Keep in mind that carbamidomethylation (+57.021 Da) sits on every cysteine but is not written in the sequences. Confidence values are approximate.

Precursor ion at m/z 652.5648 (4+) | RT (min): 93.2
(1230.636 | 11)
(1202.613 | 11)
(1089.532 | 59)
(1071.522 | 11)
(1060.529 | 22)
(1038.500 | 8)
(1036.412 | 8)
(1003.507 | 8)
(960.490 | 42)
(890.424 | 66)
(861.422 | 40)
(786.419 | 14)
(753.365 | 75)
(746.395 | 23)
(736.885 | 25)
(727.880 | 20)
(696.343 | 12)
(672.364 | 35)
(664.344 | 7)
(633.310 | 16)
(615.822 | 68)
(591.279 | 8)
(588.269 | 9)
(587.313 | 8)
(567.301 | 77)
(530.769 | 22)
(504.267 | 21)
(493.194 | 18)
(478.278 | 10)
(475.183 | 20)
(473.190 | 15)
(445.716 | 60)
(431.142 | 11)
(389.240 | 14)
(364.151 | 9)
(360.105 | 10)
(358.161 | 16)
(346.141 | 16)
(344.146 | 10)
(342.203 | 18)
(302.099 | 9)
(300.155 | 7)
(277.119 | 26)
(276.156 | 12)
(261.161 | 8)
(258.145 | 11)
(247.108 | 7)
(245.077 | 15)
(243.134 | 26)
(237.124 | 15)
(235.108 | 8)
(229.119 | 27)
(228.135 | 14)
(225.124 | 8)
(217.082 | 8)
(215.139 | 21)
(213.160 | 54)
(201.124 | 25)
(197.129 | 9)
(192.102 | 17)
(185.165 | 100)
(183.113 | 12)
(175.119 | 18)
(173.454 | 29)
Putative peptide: ESFEIADDEVEIGLGIHGEPGTHR
Est. probability: 99%
PTMs: none
Formula: C112H171N31O41
Calculated monoisotopic mass: 2606.2249 Da
Intensity explained: 61%
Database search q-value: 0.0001
Labelled peaks: 175.119: y1 | 567.301: y5 | 696.343: y6 | 753.365: y7 | 890.424: y8 | 445.716: y8^2+ | 1003.507: y9 | 1060.529: y10 | 530.769: y10^2+ | 587.313: y11^2+ | 1230.636: y12 | 615.822: y12^2+ | 672.364: y13^2+ | 736.885: y14^2+ | 786.419: y15^2+ | 217.082: b2 | 364.151: b3 | 493.194: b4 | 1036.412: b9 | 727.880: y14-H2O^2+ | 346.141: b3-H2O | 475.183: b4-H2O | 588.269: b5-H2O | 201.124: internal EV-CO | 215.139: internal EI-CO | 225.124: internal EI-H2O | 228.135: internal GLG | 229.119: internal EV | 235.108: internal SF | 243.134: internal EI | 245.077: internal DE | 277.119: internal FE | 300.155: internal IAD | 302.099: internal ADD | 344.146: internal DEV | 358.161: internal EVE | 360.105: internal DDE | 431.142: internal ADDE | 473.190: internal DEVE
Probable co-eluting peptide: VLEVDLEDLEK (2+, m/z 651.35): 213.160: b2 | 276.156: y2 | 342.203: b3 | 389.240: y3 | 504.267: y4 | 633.310: y5 | 746.395: y6 | 861.422: y7 | 960.490: y8 | 1089.532: y9 | 1202.613: y10

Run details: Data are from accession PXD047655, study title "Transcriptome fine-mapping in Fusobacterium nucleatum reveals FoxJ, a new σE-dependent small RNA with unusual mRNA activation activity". Sample species: Fusobacterium nucleatum subsp. nucleatum ATCC 23726. Digested with trypsin. Fragment spectra were generated by HCD and measured on Orbitrap Fusion.